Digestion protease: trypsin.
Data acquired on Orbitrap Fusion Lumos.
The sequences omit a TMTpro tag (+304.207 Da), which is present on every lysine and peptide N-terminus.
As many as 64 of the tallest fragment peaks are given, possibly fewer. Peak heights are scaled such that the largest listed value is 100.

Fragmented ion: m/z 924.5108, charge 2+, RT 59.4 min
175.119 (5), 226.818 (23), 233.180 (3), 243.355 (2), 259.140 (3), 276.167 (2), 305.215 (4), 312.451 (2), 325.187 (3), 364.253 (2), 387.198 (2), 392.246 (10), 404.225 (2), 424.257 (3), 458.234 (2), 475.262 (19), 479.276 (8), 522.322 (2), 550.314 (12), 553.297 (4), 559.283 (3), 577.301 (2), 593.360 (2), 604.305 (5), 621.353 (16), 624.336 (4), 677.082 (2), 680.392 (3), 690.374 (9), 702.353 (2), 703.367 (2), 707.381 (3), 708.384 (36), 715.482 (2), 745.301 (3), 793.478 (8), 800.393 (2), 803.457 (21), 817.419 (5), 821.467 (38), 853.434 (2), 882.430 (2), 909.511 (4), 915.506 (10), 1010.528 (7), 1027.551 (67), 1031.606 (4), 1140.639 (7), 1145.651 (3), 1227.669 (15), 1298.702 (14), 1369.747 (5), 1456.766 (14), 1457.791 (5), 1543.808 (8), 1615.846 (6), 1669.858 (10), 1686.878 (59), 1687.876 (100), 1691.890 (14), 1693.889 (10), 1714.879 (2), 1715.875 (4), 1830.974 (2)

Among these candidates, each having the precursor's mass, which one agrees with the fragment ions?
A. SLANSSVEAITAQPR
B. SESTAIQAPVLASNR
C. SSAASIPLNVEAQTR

C, namely SSAASIPLNVEAQTR. b and y ion matches: 3 for A, 3 for B and 21 for C.

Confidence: firm, 99%
Labelled peaks: 1027.55 (y_9) | 821.47 (b_6) | 708.38 (b_5) | 803.46 (b_6-H2O) | 475.26 (y_4) | 621.35 (b_4) | 1227.67 (y_11) | 1456.77 (y_14) | 1298.70 (y_12) | 550.31 (b_3) | 915.51 (parent-H2O²⁺) | 392.25 (b_1) | 690.37 (b_5-H2O) | 479.28 (b_2) | 793.48 (a_6) | 1010.53 (y_9-NH3) | 1140.64 (y_10) | 1369.75 (y_13) | 817.42 (y_7) | 175.12 (y_1) | 604.31 (y_5) | 624.34 (int. PLNVEA) | 1031.61 (b_8) | 553.30 (int. PLNVE) | 305.22 (intact tag) | 424.26 (int. PLNV) | 680.39 (a_5) | 1145.65 (b_9) | 325.19 (int. PLN) | 259.14 (y_2-NH3) | 800.39 (y_7-NH3) | 593.36 (a_4) | 703.37 (y_6) | 458.23 (y_4-NH3) | 522.32 (a_3) | 276.17 (y_2) | 364.25 (a_1) | 404.23 (y_3) | 387.20 (y_3-NH3)